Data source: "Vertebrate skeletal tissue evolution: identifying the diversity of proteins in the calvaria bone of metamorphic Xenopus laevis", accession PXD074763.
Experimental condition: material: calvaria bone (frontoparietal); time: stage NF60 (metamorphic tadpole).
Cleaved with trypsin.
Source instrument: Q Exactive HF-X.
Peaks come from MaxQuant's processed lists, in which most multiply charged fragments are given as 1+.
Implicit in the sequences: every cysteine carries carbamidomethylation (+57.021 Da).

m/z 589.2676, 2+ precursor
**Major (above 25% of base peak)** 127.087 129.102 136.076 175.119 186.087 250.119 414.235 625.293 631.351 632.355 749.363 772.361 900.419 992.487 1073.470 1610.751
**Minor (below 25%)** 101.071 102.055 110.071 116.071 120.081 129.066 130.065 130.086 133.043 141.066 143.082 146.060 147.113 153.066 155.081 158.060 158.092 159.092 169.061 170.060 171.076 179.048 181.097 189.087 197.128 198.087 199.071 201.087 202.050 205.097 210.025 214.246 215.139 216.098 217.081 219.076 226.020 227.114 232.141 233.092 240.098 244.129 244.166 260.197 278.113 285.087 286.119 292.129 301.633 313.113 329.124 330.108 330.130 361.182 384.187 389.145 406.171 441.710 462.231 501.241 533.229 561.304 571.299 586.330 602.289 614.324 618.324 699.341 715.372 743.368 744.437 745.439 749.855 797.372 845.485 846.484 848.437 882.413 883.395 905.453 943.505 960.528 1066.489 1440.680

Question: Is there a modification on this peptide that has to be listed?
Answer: No.

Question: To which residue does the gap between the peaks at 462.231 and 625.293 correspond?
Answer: The observed gap, 163.062, agrees with the residue mass of tyrosine (Y), 163.063.

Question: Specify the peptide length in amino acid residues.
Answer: Peptide length = 9 residues.

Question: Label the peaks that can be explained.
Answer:
101.07	imm. Q
102.06	imm. E
120.08	imm. F
136.08	imm. Y
158.09	y1-NH3
175.12	y1
250.12	a2
278.11	b2
361.18	y3
389.15	b3-NH3
406.17	b3
441.71	y7-H2O(2+)
462.23	y4
625.29	y5
772.36	y6
882.41	y7-H2O
883.40	y7-NH3
900.42	y7

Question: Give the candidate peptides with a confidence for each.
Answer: NYQFYTGER
Est. probability: 99%
Other possibilities: none

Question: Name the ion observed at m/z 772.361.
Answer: m/z 772.361 corresponds to y6, i.e. the last 6 residues (FYTGER), charge 1+.

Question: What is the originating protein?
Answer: Translationally-controlled tumor protein homolog (tpt1, Q7ZYF2), residues 131 to 139 (other genes whose proteins hold it: 1).